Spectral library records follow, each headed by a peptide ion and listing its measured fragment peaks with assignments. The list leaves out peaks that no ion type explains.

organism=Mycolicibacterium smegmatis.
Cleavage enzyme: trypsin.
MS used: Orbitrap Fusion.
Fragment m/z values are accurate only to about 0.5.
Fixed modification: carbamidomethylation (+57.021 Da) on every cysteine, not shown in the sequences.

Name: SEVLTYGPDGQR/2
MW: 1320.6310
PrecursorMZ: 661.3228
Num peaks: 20
136.05 21 imm Y
157.17 11 y1-H2O
175.08 34 y1
189.05 15 a2
217.06 100 b2
286.23 17 y2-NH3
316.20 51 b3
342.19 11 y3-H2O
360.27 58 y3
512.38 14 b5-H2O
572.36 21 y5
629.31 70 y6
652.57 14 p-H2O²⁺
792.40 62 y7
793.49 14 y7 13C
819.43 15 a8
893.42 70 y8
894.37 15 y8 13C
1006.55 32 y9
1007.37 17 y9 13C
Confidence in the match: 0.99

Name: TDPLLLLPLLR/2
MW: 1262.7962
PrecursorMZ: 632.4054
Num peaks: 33
157.12 2 y1-H2O
175.13 16 y1
189.10 7 a2
199.24 8 b2-H2O
217.11 9 b2
271.19 4 y2-NH3
288.23 3 y2
296.18 4 b3-H2O
314.14 13 b3
399.27 8 a4
409.32 12 b4-H2O
427.23 11 b4
481.35 14 y4-NH3
498.36 64 y4
499.31 10 y4 13C
522.34 7 b5-H2O
524.45 5 y9²⁺
540.35 11 b5
593.43 3 y5-H2O
594.38 4 y5-NH3
611.44 57 y5
612.38 13 y5 13C
635.40 3 b6-H2O
653.41 6 b6
654.38 2 b6 13C
724.48 100 y6
725.48 20 y6 13C
837.63 95 y7
838.55 26 y7 13C
950.75 25 y8
951.71 8 y8 13C
1047.77 20 y9
1048.70 7 y9 13C
Confidence in the match: 0.99

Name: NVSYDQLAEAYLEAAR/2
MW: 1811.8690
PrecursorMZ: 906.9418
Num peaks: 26
136.11 14 imm Y
175.09 25 y1
186.09 76 a2
197.02 7 b2-NH3
214.12 58 b2
246.03 7 y2
283.16 27 b3-H2O
301.19 13 b3
317.13 17 y3
446.12 18 y4 or b4-H2O
559.32 9 y5
579.23 9 b5
707.19 15 b6
722.33 39 y6
793.41 28 y7
794.37 12 y7 13C
922.37 35 y8
923.43 10 y8 13C
976.41 7 y9-NH3
993.49 100 y9
994.48 29 y9 13C
1106.67 36 y10
1107.58 11 y10 13C
1234.62 18 y11
1235.63 12 y11 13C
1349.71 34 y12
Confidence in the match: 0.99